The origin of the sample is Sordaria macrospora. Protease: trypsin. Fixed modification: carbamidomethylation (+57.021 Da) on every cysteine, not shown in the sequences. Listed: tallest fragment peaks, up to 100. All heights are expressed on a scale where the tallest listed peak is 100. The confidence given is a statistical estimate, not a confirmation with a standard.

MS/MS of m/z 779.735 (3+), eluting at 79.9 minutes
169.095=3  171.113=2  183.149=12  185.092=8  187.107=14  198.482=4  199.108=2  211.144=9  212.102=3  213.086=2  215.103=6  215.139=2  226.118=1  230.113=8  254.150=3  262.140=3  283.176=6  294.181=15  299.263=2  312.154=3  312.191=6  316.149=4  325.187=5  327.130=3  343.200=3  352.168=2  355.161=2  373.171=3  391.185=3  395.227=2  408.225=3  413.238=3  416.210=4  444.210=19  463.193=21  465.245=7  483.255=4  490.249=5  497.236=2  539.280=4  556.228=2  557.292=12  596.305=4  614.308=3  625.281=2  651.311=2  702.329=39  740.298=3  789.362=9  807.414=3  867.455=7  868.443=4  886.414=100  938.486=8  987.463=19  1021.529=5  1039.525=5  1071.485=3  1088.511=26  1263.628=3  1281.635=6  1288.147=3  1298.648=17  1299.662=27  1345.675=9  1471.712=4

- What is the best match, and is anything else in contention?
    N(+0.98)VTGALGPGVATPLTTPSPDVEDK	99%

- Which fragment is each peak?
  y2+: 262.140
y3+: 391.185
y4+: 490.249
y6+: 702.329
y7+: 789.362
y8+: 886.414
y9+: 987.463
y10+: 1088.511
y12+: 1298.648
b2+: 215.103
b3+: 316.149
b4+: 373.171
b5+: 444.210
b6+: 557.292
b7+: 614.308
b10+: 867.455
b11+: 938.486
y10-NH3+: 1071.485
b4-H2O+: 355.161
b6-H2O+: 539.280
b7-H2O+: 596.305
b12-H2O+: 1021.529
a2+: 187.107
a5+: 416.210
internal LG: 171.113
internal PL-CO: 183.149
internal PS: 185.092
internal TP: 199.108
internal PL: 211.144
internal GPG: 212.102
internal PD: 213.086
internal LT: 215.139
internal TGA: 230.113
internal PGV: 254.150
internal TPL-H2O: 294.181
internal PDV: 312.154
internal TPL: 312.191
internal LGPG: 325.187
internal TGAL: 343.200
internal TPLT: 413.238
internal PDVED: 556.228
internal PSPDVE: 625.281
y12+ M+1: 1299.662

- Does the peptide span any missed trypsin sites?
  None.